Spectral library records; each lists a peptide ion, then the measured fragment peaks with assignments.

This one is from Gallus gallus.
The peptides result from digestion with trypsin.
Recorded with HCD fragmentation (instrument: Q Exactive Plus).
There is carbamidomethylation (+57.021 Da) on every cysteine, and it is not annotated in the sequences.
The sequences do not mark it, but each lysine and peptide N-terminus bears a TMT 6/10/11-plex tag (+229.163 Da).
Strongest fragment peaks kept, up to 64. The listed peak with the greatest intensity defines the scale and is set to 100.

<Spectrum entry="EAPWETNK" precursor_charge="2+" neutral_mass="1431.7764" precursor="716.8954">
<mz>101.071 110.071 136.076 175.119 175.156 183.076 188.159 230.170 248.180 289.132 306.159 331.218 355.704 359.212 364.710 365.240 376.276 393.233 402.254 430.249 433.296 472.297 480.262 490.322 502.275 527.305 531.295 544.331 548.325 591.367 600.358 643.327 644.379 645.382 659.368 684.390 684.896 685.384 704.338 707.880 713.380 720.409 728.416 746.422 772.364 798.458 799.455 842.430 846.415 885.462 906.478 953.513 1000.483 1003.540 1040.541 1057.508 1074.573 1075.537 1203.624 1257.620 1258.620 1273.639 1274.654 1275.655</mz>
<rel>5.9 26.1 3.9 11.9 9.1 8.9 9.3 100.0 16.0 5.1 31.3 13.7 5.1 45.2 3.9 5.4 25.1 9.2 18.2 34.8 34.3 3.8 6.9 9.8 4.3 4.4 4.8 5.5 7.0 19.8 4.3 4.7 6.9 10.3 3.6 8.5 9.2 4.7 4.8 10.6 5.7 9.2 4.6 7.8 14.0 3.8 6.8 10.1 3.8 4.2 5.9 4.5 20.4 36.5 8.8 6.5 13.3 8.0 9.8 6.1 6.2 3.7 24.5 47.8</rel>
<ann>"" "" "" "" "" "" "" "tag ion" "" "" "" "a1+" "" "b1+" "" "" "y1+" "" "a2+" "b2+" "" "" "" "y2+" "y6++" "b3+" "" "" "" "y3+" "" "" "" "" "" "" "" "a4+" "" "parent-H2O++" "b4+" "y4+" "" "" "" "" "" "b5+" "" "" "y5+" "" "" "y6+" "" "b7+" "y7+" "" "" "" "" "" "" ""</ann>
</Spectrum>
Conf.: 0.99

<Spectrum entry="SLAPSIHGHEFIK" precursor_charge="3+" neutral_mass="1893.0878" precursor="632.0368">
<mz>110.071 167.093 175.119 176.159 178.062 188.160 195.088 223.084 230.170 239.116 267.109 272.172 301.207 314.136 317.204 324.130 343.257 359.212 376.275 430.287 444.302 451.770 462.764 463.309 468.281 480.280 489.359 496.792 501.323 533.304 548.803 551.322 558.384 565.322 568.791 615.845 622.358 626.035 629.839 636.428 657.419 667.397 680.337 680.841 685.409 688.372 703.377 747.462 756.408 765.469 770.500 780.484 798.488 868.420 868.977 886.486 902.525 905.558 919.475 935.556 959.552 992.572 1103.615 1104.601</mz>
<rel>100.0 13.2 18.8 7.3 6.7 11.4 38.7 6.8 64.7 6.5 11.2 7.9 6.0 8.0 7.8 22.1 9.8 9.4 71.4 24.9 8.4 11.9 11.0 9.4 16.3 15.4 38.8 15.2 48.1 23.6 22.9 23.4 6.0 7.9 9.1 7.9 7.5 13.1 24.6 59.7 6.3 14.2 13.6 14.0 42.4 8.8 10.8 9.6 10.5 51.6 30.0 14.0 46.4 6.4 11.6 7.1 22.5 6.7 14.6 14.4 26.2 14.0 13.9 33.8</rel>
<ann>"imm H" "int HG-CO" "" "" "" "" "int HG" "" "tag ion" "int HE-CO" "int HE" "" "" "" "b1+" "int GHE" "" "" "y1+" "b2+" "" "y5++" "" "" "b7++" "y6++" "y2+" "b8++" "b3+" "" "y7++" "" "" "b9++" "" "" "" "parent-H2O+++" "b10++" "y3+" "" "b5-H2O+" "" "" "b5+" "" "b11++" "y4-H2O+" "" "y4+" "a6+" "b6-H2O+" "b6+" "" "" "" "y5+" "" "" "b7+" "y6+" "b8+" "" ""</ann>
</Spectrum>
Conf.: 0.99

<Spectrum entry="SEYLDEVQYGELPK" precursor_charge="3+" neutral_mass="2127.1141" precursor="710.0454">
<mz>101.071 102.055 107.378 107.386 110.071 117.102 118.393 119.049 136.075 170.044 183.112 185.056 187.071 193.096 221.092 228.133 229.118 230.170 237.167 245.076 246.122 247.107 264.133 274.117 275.102 292.128 300.155 316.200 317.202 339.164 349.150 350.134 358.160 361.699 376.275 419.211 446.244 460.183 472.323 473.327 478.192 483.733 533.269 586.411 609.307 694.393 715.451 722.389 739.417 772.474 819.407 836.412 837.416 935.537 938.459 965.451 966.458 1037.539 1046.570 1065.528 1067.522 1082.543 1165.586 1193.584</mz>
<rel>6.9 10.0 1.3 2.8 1.7 1.2 1.2 1.6 24.2 1.5 1.7 1.2 6.2 2.1 7.3 4.6 1.9 14.2 7.6 10.4 1.7 3.1 2.2 1.2 2.3 2.1 1.9 1.6 2.6 1.1 2.5 6.2 1.3 3.4 15.6 2.7 7.8 1.9 3.4 100.0 1.2 3.3 1.8 11.1 15.6 2.2 3.4 15.9 1.3 16.3 1.2 2.0 34.6 8.4 7.0 2.0 59.5 2.9 1.2 17.6 1.6 1.9 2.1 12.5</rel>
<ann>"imm Q" "imm E" "" "" "" "" "" "" "imm Y" "" "" "" "int GE" "int YG-CO" "int YG" "int VQ" "int LD" "tag ion" "y2++" "int DE" "" "" "int QY-CO" "" "" "int QY" "int GEL" "" "b1+" "" "int QYG" "int YGE" "int LDE" "" "y1+" "" "b2+" "" "" "y2+" "int QYGE" "" "" "y3+" "b3+" "a4+" "y4+" "b4+" "" "y5+" "b5-H2O+" "" "b5+" "y6+" "a6+" "" "b6+" "a7+" "y7-NH3+" "b7+" "" "" "a8+" "b8+"</ann>
</Spectrum>
Conf.: 0.99

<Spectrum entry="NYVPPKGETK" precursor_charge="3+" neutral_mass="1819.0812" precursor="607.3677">
<mz>139.049 157.133 175.156 188.088 188.160 230.170 284.104 303.139 316.219 343.211 344.214 352.162 376.276 477.325 479.281 507.276 510.825 529.312 559.352 578.350 601.356 601.697 657.415 658.890 663.383 672.385 729.675 731.923 738.942 795.967 823.472 831.483 831.984 832.336 857.485 900.503 962.571 1020.641 1039.633 1040.611 1056.619 1057.624 1117.701 1187.766 1214.746 1416.745 1506.826 1507.815 1509.799</mz>
<rel>5.5 5.8 5.5 6.5 6.0 80.5 4.6 4.1 9.1 5.6 54.3 5.2 14.1 17.0 31.4 93.1 6.2 20.2 29.2 23.4 8.7 24.5 23.6 5.2 23.2 10.2 4.5 9.3 12.2 16.6 14.6 28.9 100.0 6.7 7.2 5.7 7.5 6.5 5.7 5.8 18.7 51.0 9.1 4.7 43.7 5.2 7.1 7.4 7.6</rel>
<ann>"" "" "" "" "" "tag ion" "" "" "a1+" "" "b1+" "" "y1+" "y2+" "a2+" "b2+" "y5++" "" "y6++" "a3+" "parent-H2O+++" "parent-NH3+++" "y8++" "" "y4+" "b8++" "" "" "y9++" "" "" "" "" "" "" "" "" "y5+" "" "" "" "" "y6+" "" "b7+" "" "" "" ""</ann>
</Spectrum>
Conf.: 0.99